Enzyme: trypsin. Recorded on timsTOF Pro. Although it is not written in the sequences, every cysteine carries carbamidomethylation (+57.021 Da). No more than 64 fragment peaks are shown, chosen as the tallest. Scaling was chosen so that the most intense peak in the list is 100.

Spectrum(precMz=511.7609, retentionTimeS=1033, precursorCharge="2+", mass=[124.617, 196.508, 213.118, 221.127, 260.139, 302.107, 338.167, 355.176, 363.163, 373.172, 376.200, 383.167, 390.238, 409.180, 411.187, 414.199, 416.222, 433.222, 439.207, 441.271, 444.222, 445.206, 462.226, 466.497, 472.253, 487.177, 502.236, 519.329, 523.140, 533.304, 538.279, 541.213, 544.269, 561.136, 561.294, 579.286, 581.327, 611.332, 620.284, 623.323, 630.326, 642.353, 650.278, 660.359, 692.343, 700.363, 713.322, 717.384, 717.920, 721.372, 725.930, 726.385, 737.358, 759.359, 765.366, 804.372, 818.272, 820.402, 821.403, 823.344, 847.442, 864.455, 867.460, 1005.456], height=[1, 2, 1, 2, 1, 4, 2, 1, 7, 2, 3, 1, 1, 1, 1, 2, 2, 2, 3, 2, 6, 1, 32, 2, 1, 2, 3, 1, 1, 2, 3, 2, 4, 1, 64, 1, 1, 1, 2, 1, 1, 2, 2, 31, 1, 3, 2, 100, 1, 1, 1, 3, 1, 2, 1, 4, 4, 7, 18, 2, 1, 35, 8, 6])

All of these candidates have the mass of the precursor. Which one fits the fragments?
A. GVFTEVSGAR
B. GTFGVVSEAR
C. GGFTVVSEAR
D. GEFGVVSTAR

Candidate B. Counting the matched b and y ions gives 0 for A, 6 for B, 4 for C and 1 for D.

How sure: 0.99
Matched peaks: 717.38 y7, 561.29 b6, 864.46 y8, 462.23 b5, 660.36 y6, 363.16 b4, 444.22 b5-18, 544.27 y5-17, 700.36 y7-17, 533.30 a6, 759.36 b8-18, 642.35 y6-18, 847.44 y8-17, 445.21 y4-17, 630.33 b7-18